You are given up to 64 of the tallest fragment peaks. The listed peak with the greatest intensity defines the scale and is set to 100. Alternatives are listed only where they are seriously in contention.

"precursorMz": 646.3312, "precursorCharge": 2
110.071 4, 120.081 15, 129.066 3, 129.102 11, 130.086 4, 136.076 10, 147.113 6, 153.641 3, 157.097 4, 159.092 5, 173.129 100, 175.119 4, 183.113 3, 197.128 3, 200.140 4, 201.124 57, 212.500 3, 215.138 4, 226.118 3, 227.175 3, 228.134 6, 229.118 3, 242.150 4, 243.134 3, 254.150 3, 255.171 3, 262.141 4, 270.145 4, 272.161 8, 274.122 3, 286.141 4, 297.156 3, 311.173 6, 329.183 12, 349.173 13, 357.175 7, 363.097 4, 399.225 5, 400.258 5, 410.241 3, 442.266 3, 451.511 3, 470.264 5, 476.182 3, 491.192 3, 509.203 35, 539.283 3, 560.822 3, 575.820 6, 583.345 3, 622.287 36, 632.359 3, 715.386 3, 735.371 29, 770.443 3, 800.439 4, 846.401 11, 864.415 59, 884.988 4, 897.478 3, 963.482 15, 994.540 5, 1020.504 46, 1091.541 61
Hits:
- SLAGVEILC[Carbamidomethyl]SDK [confident, 99%]
Modified residues: carbamidomethylation on C9
Bond coverage: 10 of 11
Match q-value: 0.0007
Cleavage: one end was not made by the enzyme
Stretches of unproven order: S1-L2
Ions assigned: 173.129 is a2+ | 1091.541 is y10+ | 864.415 is y7+ | 201.124 is b2+ | 1020.504 is y9+ | 622.287 is y5+ | 509.203 is y4+ | 735.371 is y6+ | 963.482 is y8+ | 349.173 is y3+ | 329.183 is b4+ | 129.102 is y1-H2O+ | 846.401 is y7-H2O+ | 272.161 is b3+ | 357.175 is AGVE internal | 228.134 is AGV internal | 311.173 is b4-H2O+ | 147.113 is y1+ | 399.225 is GVEI internal | 130.086 is y1-NH3+ | 286.141 is GVE internal | 242.150 is LAG internal | 262.141 is y2+ | 157.097 is GV internal | 215.138 is EI-CO internal | 363.097 is C[Carbamidomethyl]SD internal | 229.118 is VE internal | 129.066 is AG internal | 410.241 is b5-H2O+ | 227.175 is IL internal | 243.134 is EI internal | 491.192 is y4-H2O+ | 539.283 is b6-H2O+ | 254.150 is b3-H2O+ | 183.113 is b2-H2O+ | 476.182 is LC[Carbamidomethyl]SD internal | 274.122 is LC[Carbamidomethyl] internal

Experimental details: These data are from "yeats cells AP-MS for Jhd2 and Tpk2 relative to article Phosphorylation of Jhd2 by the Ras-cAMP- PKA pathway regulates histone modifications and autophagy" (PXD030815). The sample was taken from Saccharomyces cerevisiae. Experimental condition: material: affinity-purified protein complexes from cell lysate; medium: YPD rich medium; time: grown to OD600 1.0; extract: anti-FLAG or IgG bead affinity purification, on-bead trypsin digest. The protease used was trypsin. Acquisition details: instrument Q Exactive HF, fragmentation HCD.